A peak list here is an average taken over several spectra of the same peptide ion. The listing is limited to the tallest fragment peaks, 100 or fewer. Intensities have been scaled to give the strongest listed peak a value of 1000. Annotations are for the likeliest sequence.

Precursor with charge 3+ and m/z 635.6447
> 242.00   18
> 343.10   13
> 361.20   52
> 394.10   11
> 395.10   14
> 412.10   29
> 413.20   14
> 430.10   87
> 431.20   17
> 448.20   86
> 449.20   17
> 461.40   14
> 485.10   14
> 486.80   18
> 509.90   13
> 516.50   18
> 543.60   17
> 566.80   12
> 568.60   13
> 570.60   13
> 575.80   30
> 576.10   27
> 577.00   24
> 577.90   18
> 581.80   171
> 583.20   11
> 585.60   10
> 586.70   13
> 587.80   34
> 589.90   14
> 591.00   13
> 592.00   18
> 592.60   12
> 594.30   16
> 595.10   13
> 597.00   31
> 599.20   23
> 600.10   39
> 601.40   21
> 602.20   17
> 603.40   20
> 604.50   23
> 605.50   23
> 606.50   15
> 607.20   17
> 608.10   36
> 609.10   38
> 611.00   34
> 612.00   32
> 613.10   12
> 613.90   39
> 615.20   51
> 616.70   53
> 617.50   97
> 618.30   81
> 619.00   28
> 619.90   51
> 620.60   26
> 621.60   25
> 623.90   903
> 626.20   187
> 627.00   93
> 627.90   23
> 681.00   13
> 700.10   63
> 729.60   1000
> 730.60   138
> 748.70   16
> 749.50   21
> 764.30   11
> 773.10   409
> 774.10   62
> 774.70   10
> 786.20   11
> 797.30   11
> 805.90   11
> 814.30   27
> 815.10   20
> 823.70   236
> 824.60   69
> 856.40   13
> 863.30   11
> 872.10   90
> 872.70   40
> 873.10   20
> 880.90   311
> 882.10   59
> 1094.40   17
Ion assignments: 773.10 is y17++, 823.70 is y18++ +T, 880.90 is y19++ +D, 361.20 is b4+, 448.20 is b5+ +S, 617.50 is b14++, 872.10 is y19-H2O++, 581.80 is y19-H2O+++, 430.10 is b5-H2O+, 729.60 is y8+ or y16++, 431.20 is b5-H2O+ isotope, 449.20 is b5+ isotope
Peptide matches:
  GSDTSPEAEASSGGGGVALKK, probability 99%
Mods: none; Backbone bonds with an ion: 5 of 20; Protein: Large neutral amino acids transporter small subunit 2 (Slc7a8, Q9WVR6); Position in protein: 19-39

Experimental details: organism=Rattus norvegicus. Fragmentation: CID. The fragment scans are low resolution (about ±0.5 m/z).